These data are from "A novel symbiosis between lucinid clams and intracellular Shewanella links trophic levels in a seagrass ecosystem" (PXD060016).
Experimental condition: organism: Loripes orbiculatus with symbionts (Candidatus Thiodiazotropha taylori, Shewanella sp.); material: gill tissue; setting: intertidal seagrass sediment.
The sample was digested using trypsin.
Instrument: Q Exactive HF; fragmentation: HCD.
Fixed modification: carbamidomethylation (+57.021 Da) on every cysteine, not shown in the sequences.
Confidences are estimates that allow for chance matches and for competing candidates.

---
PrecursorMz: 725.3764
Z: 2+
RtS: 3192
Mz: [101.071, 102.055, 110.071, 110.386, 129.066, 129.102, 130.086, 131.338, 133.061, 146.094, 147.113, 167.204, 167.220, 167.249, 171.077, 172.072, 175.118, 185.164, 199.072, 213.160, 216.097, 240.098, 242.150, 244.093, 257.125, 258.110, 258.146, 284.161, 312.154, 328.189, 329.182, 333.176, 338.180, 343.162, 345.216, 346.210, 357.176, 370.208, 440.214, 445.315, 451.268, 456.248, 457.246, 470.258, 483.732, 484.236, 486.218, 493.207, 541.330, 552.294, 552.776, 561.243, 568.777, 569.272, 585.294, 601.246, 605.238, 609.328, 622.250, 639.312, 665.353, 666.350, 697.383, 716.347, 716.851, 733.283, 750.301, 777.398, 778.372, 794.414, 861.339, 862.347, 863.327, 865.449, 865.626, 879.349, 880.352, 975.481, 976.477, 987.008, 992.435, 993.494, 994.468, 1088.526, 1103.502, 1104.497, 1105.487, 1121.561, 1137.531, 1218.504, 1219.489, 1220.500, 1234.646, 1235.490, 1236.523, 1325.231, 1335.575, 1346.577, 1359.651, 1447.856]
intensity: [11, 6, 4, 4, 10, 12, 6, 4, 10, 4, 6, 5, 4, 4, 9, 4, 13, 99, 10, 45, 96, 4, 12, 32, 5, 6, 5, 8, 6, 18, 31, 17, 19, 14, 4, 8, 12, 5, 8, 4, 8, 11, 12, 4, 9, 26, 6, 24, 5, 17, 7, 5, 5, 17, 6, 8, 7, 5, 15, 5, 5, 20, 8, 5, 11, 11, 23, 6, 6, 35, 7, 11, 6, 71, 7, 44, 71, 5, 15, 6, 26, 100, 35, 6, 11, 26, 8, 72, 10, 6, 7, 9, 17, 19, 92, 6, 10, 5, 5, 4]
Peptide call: TNIQQAQNTIYR (99%)
Bonds covered: 9 of 11 | Protein match: Efflux RND transporter periplasmic adaptor subunit (JAZ07_15745, A0A9E4N4Q0) | Protein positions: 142-153 | Observed mass: 1448.738 Da | Stretches of unproven order: T1-N2, N8-T9
What each peak is:
immonium Q	101.07
y(1)	175.12
b(2)-NH3	199.07
b(2)	216.10
b(3)-NH3	312.15
b(3)	329.18
y(2)	338.18
int IQQ	370.21
b(4)-NH3	440.21
y(3)	451.27
b(4)	457.25
y(9)-NH3++	552.78
b(5)	585.29
b(6)-NH3	639.31
y(5)	666.35
precursor-NH3++	716.85
y(6)-NH3	777.40
y(6)	794.41
y(7)	865.45
y(8)-H2O	975.48
y(8)-NH3	976.48
y(8)	993.49
y(9)	1121.56
y(10)	1234.65